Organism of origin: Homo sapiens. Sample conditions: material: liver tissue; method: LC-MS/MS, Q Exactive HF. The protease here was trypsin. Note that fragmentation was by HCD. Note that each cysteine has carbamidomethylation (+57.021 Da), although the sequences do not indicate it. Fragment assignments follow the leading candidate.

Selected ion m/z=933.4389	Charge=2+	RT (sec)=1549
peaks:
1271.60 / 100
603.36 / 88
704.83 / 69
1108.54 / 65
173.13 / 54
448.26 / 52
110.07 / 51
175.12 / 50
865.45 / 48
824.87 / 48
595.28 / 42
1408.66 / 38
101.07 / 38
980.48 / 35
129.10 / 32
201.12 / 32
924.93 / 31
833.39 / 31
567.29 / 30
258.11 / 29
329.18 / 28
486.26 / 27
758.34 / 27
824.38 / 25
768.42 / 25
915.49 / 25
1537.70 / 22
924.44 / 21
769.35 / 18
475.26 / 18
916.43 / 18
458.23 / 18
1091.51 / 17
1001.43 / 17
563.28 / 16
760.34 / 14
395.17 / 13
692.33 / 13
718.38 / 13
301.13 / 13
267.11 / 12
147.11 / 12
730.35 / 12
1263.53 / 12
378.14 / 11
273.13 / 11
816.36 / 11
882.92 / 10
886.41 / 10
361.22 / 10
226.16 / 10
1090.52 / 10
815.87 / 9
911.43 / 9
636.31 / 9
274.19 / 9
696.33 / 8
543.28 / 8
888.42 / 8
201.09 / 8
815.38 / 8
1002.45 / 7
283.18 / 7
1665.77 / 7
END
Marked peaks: {"y1": 175.12, "y2": 274.19, "y3": 361.22, "y4": 475.26, "y5": 603.36, "y6": 718.38, "y7": 865.45, "y8": 980.48, "y9": 1108.54, "y10": 1271.60, "y10(2+)": 636.31, "y11": 1408.66, "y11(2+)": 704.83, "y12": 1537.70, "y12(2+)": 769.35, "y13": 1665.77, "y13(2+)": 833.39, "y14(2+)": 882.92, "b2": 201.12, "b3": 329.18, "b4": 458.23, "b5": 595.28, "b6": 758.34, "b7": 886.41, "b8": 1001.43, "b10": 1263.53, "y9-H2O": 1090.52, "y9-NH3": 1091.51, "y12-H2O(2+)": 760.34, "y13-H2O(2+)": 824.38, "y13-NH3(2+)": 824.87, "a2": 173.13, "a5": 567.29, "a6": 730.35, "precursor-H2O(2+)": 924.44, "precursor-NH3(2+)": 924.93, "int(QE)": 258.11, "int(EH)": 267.11, "int(HY-CO)": 273.13, "int(HY)": 301.13, "int(QEH)": 395.17, "imm. Q": 101.07, "imm. H": 110.07}
Top hit: TVQEHYQDFDKNSVR - high
Mods: none; Chemical formula: C80H120N24O28; Mass error: -3.8 ppm; Protein match: Cytochrome P450 1A2 (CYP1A2, P05177); Residues: 267-281; Organism: Homo sapiens; Measured neutral mass: 1864.863 Da; Residues the ladder does not order: none